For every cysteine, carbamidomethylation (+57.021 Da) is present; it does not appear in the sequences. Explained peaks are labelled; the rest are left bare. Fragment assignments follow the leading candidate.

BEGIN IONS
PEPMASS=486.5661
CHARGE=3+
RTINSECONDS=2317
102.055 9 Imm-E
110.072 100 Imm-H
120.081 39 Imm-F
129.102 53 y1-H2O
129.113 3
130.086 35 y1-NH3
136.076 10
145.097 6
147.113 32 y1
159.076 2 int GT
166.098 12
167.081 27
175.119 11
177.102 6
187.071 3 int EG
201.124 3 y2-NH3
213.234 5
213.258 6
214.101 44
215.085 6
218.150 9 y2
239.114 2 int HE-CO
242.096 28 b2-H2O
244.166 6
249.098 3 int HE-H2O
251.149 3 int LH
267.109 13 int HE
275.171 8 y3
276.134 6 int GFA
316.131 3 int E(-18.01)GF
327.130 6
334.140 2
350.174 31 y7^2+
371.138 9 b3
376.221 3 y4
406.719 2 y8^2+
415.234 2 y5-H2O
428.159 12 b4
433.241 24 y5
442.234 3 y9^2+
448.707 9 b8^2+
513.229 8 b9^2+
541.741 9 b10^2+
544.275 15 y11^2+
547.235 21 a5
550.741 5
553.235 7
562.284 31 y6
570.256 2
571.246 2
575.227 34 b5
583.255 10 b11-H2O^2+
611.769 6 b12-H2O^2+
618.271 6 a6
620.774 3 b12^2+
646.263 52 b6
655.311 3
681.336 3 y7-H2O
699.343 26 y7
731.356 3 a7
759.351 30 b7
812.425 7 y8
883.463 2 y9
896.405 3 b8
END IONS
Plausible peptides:
* QME(-18.01)GFALHEGTGAK - leaning

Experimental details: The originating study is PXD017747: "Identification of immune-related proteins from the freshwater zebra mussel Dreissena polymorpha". Biological source: Dreissena polymorpha. For digestion, trypsin was used. MS used: Q Exactive HF.